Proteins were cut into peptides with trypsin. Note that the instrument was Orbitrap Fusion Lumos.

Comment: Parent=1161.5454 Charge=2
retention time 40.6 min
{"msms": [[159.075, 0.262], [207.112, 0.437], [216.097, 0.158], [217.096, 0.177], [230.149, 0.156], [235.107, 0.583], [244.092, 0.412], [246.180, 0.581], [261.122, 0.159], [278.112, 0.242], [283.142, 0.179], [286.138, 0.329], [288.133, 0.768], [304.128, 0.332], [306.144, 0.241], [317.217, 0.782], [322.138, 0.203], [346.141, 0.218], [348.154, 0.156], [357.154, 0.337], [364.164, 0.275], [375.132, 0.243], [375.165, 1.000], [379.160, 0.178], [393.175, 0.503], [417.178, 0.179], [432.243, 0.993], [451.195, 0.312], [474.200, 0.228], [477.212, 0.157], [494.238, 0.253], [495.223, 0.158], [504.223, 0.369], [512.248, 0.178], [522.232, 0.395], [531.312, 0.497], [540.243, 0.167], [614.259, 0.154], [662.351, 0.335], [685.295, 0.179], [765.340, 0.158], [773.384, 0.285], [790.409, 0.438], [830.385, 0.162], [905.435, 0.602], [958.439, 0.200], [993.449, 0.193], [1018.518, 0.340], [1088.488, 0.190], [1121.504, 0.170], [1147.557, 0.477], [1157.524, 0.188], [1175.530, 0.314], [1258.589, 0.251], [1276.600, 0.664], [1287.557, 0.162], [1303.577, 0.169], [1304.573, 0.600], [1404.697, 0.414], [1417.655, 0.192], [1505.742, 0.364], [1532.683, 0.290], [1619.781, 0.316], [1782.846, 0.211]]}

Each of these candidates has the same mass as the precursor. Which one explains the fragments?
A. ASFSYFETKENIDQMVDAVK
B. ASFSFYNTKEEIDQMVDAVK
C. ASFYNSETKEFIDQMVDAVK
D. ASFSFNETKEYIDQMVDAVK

B
Match counts for b and y ions: 16 for A, 23 for B, 15 for C and 17 for D.

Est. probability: 99%
Matched peaks: 246.180: y2 +VK, 317.217: y3 +A, 432.243: y4 +D, 531.312: y5 +V, 662.351: y6 +M, 790.409: y7 +Q, 905.435: y8 +D, 1018.518: y9 +I, 1147.557: y10 +E, 1276.600: y11 +E, 1404.697: y12 +K, 1505.742: y13 +T, 1619.781: y14 +N, 1782.846: y15 +Y, 159.075: b2 +AS, 306.144: b3 +F, 393.175: b4 +S, 540.243: b5 +F, 1175.530: b10, 1304.573: b11 +E, 1417.655: b12 +I, 1532.683: b13 +D, 1088.488: b19^2, 773.384: y7-NH3, 1258.589: y11-H2O, 288.133: b3-H2O, 375.165: b4-H2O, 522.232: b5-H2O, 685.295: b6-H2O, 1157.524: b10-H2O, 1287.557: b11-NH3, 512.248: a5, 207.112: internal-SF-CO, 216.097: internal-NT, 217.096: internal-SF-H2O, 230.149: internal-TK, 235.107: internal-SF, 244.092: internal-DQ, 278.112: internal-YN, 286.138: internal-VDA, 304.128: internal-SFS-H2O, 322.138: internal-SFS, 346.141: internal-MVD, 375.132: internal-DQM, 379.160: internal-YNT, 417.178: internal-MVDA, 474.200: internal-DQMV